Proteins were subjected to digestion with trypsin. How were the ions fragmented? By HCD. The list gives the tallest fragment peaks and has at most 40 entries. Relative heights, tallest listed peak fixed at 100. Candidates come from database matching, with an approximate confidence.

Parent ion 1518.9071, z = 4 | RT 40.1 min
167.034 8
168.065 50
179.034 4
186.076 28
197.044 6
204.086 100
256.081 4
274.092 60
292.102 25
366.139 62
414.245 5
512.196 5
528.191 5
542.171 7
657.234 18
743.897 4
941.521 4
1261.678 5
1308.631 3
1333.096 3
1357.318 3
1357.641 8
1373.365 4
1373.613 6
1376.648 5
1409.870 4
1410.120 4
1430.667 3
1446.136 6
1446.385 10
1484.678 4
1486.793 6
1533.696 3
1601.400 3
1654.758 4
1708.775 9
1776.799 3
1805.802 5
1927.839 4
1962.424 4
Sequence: unknown